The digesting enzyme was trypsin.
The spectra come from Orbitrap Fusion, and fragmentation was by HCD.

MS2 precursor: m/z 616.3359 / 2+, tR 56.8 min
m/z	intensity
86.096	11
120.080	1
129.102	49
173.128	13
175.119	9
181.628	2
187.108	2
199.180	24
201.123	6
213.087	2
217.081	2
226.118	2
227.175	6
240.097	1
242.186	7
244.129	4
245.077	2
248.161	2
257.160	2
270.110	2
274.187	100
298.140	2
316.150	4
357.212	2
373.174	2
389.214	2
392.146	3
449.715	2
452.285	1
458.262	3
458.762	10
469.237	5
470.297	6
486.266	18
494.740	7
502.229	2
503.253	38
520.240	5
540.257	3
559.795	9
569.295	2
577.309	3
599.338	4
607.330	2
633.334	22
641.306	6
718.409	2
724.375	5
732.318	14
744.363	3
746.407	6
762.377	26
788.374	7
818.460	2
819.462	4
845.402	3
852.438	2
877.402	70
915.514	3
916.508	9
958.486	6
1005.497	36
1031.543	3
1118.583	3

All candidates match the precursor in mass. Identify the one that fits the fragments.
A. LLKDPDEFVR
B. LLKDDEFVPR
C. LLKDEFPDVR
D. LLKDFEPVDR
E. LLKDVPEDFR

LLKDEFPDVR, choice C. Matched ions (b and y): 11 for A, 9 for B, 16 for C, 12 for D and 9 for E.

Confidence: high, 99%
Ions assigned: 175.119 -> y(1) | 274.187 -> y(2) | 389.214 -> y(3) | 486.266 -> y(4) | 633.334 -> y(5) | 762.377 -> y(6) | 877.402 -> y(7) | 1005.497 -> y(8) | 503.253 -> y(8)(2+) | 1118.583 -> y(9) | 559.795 -> y(9)(2+) | 227.175 -> b(2) | 470.297 -> b(4) | 599.338 -> b(5) | 746.407 -> b(6) | 958.486 -> b(8) | 257.160 -> y(2)-17 | 469.237 -> y(4)-17 | 744.363 -> y(6)-18 | 494.740 -> y(8)-17(2+) | 452.285 -> b(4)-18 | 199.180 -> a(2) | 718.409 -> a(6) | 607.330 -> p-18(2+) | 213.087 -> int(PD) | 217.081 -> int(DE-28) | 242.186 -> int(LK) | 244.129 -> int(KD) | 245.077 -> int(DE) | 357.212 -> int(LKD) | 373.174 -> int(KDE) | 392.146 -> int(DEF) | 520.240 -> int(KDEF) | 86.096 -> immonium L/I | 120.080 -> immonium F